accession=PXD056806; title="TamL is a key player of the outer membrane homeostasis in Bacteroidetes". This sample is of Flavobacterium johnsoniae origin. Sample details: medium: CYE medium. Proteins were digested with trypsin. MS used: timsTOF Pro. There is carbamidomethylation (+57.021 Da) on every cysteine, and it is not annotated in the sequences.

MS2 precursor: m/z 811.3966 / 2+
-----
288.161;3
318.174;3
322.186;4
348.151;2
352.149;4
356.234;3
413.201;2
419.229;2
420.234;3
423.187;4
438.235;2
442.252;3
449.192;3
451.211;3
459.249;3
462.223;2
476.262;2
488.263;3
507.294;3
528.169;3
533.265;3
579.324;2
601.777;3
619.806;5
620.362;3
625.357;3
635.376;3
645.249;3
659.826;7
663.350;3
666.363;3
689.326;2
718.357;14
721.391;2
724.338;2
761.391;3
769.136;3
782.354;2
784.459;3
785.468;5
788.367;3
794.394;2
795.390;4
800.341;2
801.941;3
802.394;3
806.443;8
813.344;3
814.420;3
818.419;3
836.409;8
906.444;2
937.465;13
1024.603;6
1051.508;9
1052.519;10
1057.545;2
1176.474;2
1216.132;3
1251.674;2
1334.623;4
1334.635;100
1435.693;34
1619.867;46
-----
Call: SVTPWNTEANDFIK, probability 90%
Modified residues: none; Monoisotopic mass: 1620.7784 Da; Precursor error: +0.2 ppm; Explained intensity: 48%; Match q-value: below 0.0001; Taxon: Flavobacterium johnsoniae; Neutral mass: 1620.779 Da; Order not shown by the fragments: S1-V2, P4-W5, E8-K14
Ions assigned:
y7 836.409
y8 937.465
y9 1051.508
y11 1334.635
y12 1435.693
y12++ 718.357
b3 288.161
y7-H2O 818.419
precursor-H2O++ 802.394
y9 M+1 1052.519